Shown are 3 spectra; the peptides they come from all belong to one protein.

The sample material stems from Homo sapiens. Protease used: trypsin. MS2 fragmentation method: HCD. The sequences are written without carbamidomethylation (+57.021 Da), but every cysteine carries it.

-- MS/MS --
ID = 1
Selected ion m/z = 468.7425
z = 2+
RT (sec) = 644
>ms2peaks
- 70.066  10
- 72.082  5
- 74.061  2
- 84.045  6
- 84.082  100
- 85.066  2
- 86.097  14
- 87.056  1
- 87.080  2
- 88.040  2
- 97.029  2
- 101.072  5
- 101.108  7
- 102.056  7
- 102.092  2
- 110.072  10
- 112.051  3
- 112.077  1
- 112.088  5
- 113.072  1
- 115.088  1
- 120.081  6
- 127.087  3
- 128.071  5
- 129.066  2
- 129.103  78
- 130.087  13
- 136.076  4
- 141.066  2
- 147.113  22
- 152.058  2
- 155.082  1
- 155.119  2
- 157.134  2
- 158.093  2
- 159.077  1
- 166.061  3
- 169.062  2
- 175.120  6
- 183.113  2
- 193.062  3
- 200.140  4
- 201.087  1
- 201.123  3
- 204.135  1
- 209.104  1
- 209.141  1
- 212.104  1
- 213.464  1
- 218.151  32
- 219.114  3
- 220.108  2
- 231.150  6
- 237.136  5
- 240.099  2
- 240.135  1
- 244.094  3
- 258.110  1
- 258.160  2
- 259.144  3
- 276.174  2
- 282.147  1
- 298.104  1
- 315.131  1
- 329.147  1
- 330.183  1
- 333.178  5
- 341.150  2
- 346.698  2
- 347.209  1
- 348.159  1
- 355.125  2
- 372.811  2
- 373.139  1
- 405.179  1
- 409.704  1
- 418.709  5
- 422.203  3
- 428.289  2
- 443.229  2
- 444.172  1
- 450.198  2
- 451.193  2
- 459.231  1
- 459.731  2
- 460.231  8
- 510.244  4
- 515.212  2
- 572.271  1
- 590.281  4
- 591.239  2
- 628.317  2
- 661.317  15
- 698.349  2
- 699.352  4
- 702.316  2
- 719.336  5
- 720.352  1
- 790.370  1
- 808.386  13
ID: KFAEQDAK (very strong)
Fragment ions: immonium K-NH3 84.082 | y1-H2O 129.103 | y2 218.151 | y1 147.113 | y6 661.317 | y7 808.386 | y1-NH3 130.087 | precursor-NH3²⁺ 460.231 | immonium E 102.056 | a1 101.108 | immonium F 120.081 | immonium E-H2O 84.045 | b6 719.336 | y3 333.178 | immonium Q 101.072 | y2-H2O 200.140 | y5 590.281 | y2-NH3 201.123 | b2-NH3 259.144 | b2 276.174 | b2-H2O 258.160 | internal-EQD-H2O 355.125 | b6-NH3 702.316 | immonium D 88.040 | y4-H2O 443.229 | internal-AEQD 444.172 | internal-QDA 315.131 | b7 790.370 | internal-FAE 348.159 | y5-H2O 572.271 | b3-NH3 330.183 | internal-AEQ 329.147 | b3 347.209 | internal-EQD 373.139

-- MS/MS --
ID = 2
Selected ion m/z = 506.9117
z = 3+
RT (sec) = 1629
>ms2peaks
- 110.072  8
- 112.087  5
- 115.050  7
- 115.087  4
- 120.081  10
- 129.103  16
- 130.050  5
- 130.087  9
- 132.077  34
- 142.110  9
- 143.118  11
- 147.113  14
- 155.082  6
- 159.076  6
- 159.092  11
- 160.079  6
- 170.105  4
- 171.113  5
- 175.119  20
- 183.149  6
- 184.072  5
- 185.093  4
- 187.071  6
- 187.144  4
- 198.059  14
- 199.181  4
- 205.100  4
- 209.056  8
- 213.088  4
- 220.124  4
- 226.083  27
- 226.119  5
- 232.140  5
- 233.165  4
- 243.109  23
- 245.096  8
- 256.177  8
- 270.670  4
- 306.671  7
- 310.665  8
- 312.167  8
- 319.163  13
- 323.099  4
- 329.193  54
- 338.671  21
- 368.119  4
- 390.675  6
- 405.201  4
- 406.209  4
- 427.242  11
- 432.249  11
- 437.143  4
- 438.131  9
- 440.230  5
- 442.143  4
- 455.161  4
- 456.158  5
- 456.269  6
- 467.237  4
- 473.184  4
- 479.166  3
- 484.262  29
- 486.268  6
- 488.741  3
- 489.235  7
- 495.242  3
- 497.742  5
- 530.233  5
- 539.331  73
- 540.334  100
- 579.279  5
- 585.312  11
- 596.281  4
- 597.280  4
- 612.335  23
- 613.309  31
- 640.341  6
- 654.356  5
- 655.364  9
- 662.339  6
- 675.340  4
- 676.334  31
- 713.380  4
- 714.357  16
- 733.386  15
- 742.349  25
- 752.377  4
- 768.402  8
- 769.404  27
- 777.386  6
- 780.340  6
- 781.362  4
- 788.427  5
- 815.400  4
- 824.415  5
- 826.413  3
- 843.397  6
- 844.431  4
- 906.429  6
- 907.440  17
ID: RVGNGEETPM[+15.9949]IGDK (very strong)
Fragment ions: b6 613.309 | y6 676.334 | b5 484.262 | b7 742.349 | y6-CH4SO 612.335 | y6²⁺ 338.671 | a7 714.357 | y1-H2O 129.103 | y1 147.113 | y3 319.163 | y4 432.249 | b4 427.242 | a6 585.312 | y1-NH3 130.087 | b2 256.177 | y6-CH4SO²⁺ 306.671 | a5 456.269 | y8 906.429 | b8 843.397 | y7 777.386 | internal-PM[+15.9949]IGD 530.233 | immonium R-NH3 112.087 | y5 579.279 | b5-NH3 467.237 | a8 815.400 | y7-CH4SO 713.380 | b6-NH3 596.281
Likely also present: NQNDPLPGR/2 at m/z 505.75, with y1 175.119 | y2 232.140 | b2 243.109 | y3 329.193 | y5 539.331 | y6 654.356 | y7 768.402

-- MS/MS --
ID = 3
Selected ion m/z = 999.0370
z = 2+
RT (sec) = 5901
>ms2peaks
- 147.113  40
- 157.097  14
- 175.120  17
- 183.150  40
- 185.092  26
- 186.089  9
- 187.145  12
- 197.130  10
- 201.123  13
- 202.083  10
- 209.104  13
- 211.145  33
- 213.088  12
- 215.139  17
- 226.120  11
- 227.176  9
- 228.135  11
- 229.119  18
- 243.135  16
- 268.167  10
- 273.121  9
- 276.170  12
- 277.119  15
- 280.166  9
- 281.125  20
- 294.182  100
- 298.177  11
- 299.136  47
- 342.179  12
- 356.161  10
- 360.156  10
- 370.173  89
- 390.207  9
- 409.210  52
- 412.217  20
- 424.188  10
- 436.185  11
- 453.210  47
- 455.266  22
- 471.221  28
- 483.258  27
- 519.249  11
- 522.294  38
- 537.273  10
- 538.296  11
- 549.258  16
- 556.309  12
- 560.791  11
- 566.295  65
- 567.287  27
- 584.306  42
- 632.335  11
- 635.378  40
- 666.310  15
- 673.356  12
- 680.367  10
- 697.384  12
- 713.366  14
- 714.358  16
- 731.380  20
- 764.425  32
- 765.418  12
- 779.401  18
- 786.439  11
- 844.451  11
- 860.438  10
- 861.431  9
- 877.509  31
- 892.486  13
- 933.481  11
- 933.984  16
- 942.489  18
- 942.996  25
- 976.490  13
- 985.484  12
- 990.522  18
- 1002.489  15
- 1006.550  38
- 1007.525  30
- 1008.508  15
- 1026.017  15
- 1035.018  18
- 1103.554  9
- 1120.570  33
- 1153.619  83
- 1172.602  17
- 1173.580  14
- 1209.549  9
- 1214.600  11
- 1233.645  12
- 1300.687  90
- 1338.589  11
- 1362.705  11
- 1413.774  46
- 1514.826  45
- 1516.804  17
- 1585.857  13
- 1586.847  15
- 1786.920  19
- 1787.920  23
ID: IPSNATLFFEIELLDFK (very strong)
Fragment ions: y2 294.182 | y10 1300.687 | internal-PSNA 370.173 | y9 1153.619 | b6-H2O 566.295 | y3 409.210 | internal-PSN 299.136 | y11 1413.774 | y12 1514.826 | b6 584.306 | a2 183.150 | y5 635.378 | y1 147.113 | y4 522.294 | y8 1006.550 | b10 1120.570 | b2 211.145 | y6 764.425 | y7 877.509 | internal-PSNAT 471.221 | b5 483.258 | internal-PS 185.092 | y16²⁺ iso1 942.996 | y15 iso1 1787.920 | a5 455.266 | b4 412.217 | internal-PSN-H2O 281.125 | y15 1786.920 | y16²⁺ 942.489 | precursor-NH3²⁺ 990.522 | internal-LD 229.119 | internal-TL 215.139 | y16-NH3²⁺ 933.984 | internal-EI 243.135 | y13 iso1 1586.847 | internal-FE 277.119 | internal-PS-CO 157.097 | y13 1585.857 | internal-LD-CO 201.123 | b11 1233.645 | y2-H2O 276.170 | b7 697.384 | internal-TL-CO 187.145 | a6 556.309 | b3 298.177 | b12 1362.705 | internal-FEIE 519.249 | internal-SN 202.083 | internal-TL-H2O 197.130 | internal-LFFE 537.273 | internal-FFE 424.188 | b7-NH3 680.367 | internal-NA 186.089 | b3-H2O 280.166 | b10-NH3 1103.554 | internal-SNA 273.121 | internal-LL 227.176

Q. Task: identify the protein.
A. Peptidyl-prolyl cis-trans isomerase FKBP5 (FKBP5, Q13451).

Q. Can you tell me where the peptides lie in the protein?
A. RVGNGEETPMIGDK (39-52), IPSNATLFFEIELLDFK (122-138), KFAEQDAK (415-422).

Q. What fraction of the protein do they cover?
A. Sequence coverage: 39/457 residues, 9%.